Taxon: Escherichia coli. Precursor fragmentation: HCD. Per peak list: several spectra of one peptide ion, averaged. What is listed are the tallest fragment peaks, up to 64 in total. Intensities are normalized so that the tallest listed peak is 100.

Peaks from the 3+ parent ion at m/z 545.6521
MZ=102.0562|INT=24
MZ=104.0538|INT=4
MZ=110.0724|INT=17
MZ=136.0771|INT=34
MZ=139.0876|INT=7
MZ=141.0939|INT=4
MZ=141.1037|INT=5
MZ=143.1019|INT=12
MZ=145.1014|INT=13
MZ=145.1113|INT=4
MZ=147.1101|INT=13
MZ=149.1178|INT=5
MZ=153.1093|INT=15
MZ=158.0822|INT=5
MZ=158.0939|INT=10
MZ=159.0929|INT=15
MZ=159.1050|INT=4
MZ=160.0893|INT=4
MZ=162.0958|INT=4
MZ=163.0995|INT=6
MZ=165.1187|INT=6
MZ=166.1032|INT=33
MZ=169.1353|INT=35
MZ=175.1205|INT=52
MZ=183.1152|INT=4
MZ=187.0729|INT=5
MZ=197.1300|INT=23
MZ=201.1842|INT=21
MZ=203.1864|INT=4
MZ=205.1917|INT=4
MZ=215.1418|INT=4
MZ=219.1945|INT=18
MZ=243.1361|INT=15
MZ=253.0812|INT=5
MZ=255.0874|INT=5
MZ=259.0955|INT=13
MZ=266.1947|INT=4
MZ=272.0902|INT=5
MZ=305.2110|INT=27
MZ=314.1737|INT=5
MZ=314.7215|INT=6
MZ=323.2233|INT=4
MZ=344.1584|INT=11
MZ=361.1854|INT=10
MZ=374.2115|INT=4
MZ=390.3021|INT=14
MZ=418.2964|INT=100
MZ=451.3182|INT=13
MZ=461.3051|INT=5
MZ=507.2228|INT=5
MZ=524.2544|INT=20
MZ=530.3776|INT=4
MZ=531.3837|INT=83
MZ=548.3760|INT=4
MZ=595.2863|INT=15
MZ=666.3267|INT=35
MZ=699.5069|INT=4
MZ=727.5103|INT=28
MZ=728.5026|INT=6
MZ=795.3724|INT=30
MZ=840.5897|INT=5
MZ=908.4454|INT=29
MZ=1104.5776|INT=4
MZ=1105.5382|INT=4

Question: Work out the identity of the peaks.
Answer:
m/z 175.1205: y1 +R
m/z 361.1854: y3 +GE
m/z 524.2544: y4 +Y
m/z 595.2863: y5 +A
m/z 666.3267: y6 +A
m/z 795.3724: y7 +E
m/z 908.4454: y8 +L
m/z 1104.5776: y10 +PV
m/z 418.2964: b1 +[iTRAQ8plex]-I
m/z 531.3837: b2 +I
m/z 727.5103: b4 +PV
m/z 840.5897: b5 +L
m/z 158.0939: y1-NH3
m/z 344.1584: y3-NH3
m/z 507.2228: y4-NH3
m/z 390.3021: a1
m/z 699.5069: a4
m/z 169.1353: internal-PV-CO
m/z 187.0729: internal-GE
m/z 197.1300: internal-PV
m/z 215.1418: internal-LE-CO
m/z 243.1361: internal-LE
m/z 314.1737: internal-LEA
m/z 102.0562: imm. E
m/z 136.0771: imm. Y
m/z 305.2110: intact tag
m/z 728.5026: b4 13C

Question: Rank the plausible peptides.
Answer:
- [iTRAQ8plex]-IIPVLEAAYGER: very high, 99%

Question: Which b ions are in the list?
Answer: b1, b2, b4 and b5.

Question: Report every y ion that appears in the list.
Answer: y1, y3, y4, y5, y6, y7, y8 and y10.

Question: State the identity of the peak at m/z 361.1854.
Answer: Ion: y3. m/z: 361.1854. Corresponds to the last 3 residues (GER), charge 1+.

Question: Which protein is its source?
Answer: Fatty acid oxidation complex subunit alpha (fadJ, P77399), residues 547 to 558.